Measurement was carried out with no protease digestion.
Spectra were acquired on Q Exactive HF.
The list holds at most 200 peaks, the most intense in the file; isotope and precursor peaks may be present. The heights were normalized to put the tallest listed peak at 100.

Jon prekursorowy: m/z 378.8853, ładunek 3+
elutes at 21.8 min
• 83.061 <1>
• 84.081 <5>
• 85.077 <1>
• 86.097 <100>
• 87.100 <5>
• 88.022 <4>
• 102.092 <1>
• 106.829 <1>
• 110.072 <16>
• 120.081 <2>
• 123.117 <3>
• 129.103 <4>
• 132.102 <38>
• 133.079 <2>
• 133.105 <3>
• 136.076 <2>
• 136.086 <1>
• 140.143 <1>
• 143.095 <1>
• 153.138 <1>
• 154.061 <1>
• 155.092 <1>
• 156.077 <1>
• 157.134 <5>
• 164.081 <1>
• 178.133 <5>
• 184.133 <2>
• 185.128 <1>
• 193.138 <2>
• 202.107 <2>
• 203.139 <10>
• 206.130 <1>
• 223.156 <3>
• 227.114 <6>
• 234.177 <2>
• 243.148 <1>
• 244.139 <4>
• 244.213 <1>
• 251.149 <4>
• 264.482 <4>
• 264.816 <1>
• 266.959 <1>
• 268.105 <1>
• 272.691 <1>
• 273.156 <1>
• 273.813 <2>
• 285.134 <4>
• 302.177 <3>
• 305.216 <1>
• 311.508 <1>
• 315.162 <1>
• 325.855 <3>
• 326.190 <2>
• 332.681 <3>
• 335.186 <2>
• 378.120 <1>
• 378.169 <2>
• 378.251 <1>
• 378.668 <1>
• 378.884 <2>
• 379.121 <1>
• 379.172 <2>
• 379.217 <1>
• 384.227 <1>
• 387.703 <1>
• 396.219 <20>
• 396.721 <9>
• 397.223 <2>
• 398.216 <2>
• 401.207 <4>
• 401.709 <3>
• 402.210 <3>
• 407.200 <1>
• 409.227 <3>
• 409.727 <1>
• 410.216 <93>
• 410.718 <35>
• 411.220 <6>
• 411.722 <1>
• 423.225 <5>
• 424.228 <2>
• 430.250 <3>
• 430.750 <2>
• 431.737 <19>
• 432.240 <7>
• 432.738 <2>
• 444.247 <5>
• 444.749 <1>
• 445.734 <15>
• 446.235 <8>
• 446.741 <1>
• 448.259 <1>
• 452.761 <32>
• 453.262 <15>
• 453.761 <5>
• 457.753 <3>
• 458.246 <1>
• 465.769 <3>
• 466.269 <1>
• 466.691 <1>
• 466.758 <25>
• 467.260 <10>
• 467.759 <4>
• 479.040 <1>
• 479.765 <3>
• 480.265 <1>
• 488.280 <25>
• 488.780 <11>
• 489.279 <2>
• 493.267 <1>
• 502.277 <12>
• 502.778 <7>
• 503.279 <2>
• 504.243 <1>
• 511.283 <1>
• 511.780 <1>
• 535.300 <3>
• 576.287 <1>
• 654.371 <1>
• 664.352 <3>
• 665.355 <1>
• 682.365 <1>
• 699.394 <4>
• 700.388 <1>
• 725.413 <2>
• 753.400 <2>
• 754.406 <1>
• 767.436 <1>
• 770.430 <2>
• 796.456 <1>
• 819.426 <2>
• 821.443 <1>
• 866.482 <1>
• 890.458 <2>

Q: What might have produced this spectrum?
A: SRYKFHLAL, 99%

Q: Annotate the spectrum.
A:
84.081,immonium K-NH3
86.097,immonium L/I
87.100,immonium L/I isotope
110.072,immonium H
120.081,immonium F
132.102,y1
133.105,y1 isotope
136.076,immonium Y
185.128,y2-H2O
203.139,y2
223.156,int HL-CO
227.114,b2-NH3
244.139,b2
251.149,int HL
285.134,int FH
332.681,b5-H2O^2+
378.884,precursor^3+
379.217,precursor^3+ isotope
398.216,int FHL
401.207,b6-H2O^2+
401.709,b6-H2O^2+ isotope
402.210,b6-H2O^2+ 2nd isotope
407.200,b3
410.216,b6^2+
410.718,b6^2+ isotope
411.220,b6^2+ 2nd isotope
411.722,b6^2+ 3rd isotope
457.753,b7-H2O^2+
458.246,b7-NH3^2+
466.758,b7^2+
467.260,b7^2+ isotope
467.759,b7^2+ 2nd isotope
493.267,b8-H2O^2+
502.277,b8^2+
502.778,b8^2+ isotope
503.279,b8^2+ 2nd isotope
535.300,b4
654.371,a5
664.352,b5-H2O
665.355,b5-H2O isotope
682.365,b5
819.426,b6

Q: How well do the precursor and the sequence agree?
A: The computed m/z is 378.8855; the error is therefore -0.4 ppm.

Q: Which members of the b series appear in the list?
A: b2, b3, b4, b5, b6, b7 and b8.